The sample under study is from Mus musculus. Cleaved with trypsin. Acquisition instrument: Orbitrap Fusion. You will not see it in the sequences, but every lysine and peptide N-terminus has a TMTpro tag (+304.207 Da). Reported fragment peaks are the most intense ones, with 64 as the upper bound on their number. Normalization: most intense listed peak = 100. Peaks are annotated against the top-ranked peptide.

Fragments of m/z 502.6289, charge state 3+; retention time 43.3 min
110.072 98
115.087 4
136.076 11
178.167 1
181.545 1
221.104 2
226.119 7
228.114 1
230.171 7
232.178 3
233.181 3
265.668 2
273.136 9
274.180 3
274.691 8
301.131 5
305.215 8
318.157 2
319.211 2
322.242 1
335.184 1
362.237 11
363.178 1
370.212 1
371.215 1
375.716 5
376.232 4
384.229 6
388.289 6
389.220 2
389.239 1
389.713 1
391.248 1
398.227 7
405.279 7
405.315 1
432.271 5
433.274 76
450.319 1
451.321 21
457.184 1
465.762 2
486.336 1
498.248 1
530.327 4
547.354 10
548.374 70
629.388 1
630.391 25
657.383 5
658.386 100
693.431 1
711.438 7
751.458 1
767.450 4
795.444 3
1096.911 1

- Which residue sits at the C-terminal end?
  The residue is lysine (K).

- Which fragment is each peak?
  451.321 y1 +K; 548.374 y2 +P; 274.691 y2^2; 711.438 y3 +Y; 362.237 b1 +G; 433.274 b2 +A; 530.327 b3 +P; 658.386 b4 +Q; 795.444 b5 +H; 398.227 b5^2; 693.431 y3-H2O; 389.220 b5-H2O^2; 389.713 b5-NH3^2; 405.279 a2; 630.391 a4; 767.450 a5; 226.119 internal-PQ; 273.136 internal-HY-CO; 301.131 internal-HY; 363.178 internal-PQH; 110.072 imm. H; 136.076 imm. Y; 305.215 intact tag

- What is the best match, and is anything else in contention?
  GAPQHYPK (prob. 0.99)

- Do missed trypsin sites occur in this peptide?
  Zero.

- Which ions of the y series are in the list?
  y1, y2 and y3.

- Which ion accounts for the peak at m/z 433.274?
  That peak, m/z 433.274, is b2: the first 2 residues (GA), charge 1+.

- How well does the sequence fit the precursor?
  The m/z calculates to 502.6289, so the error is +0.1 ppm.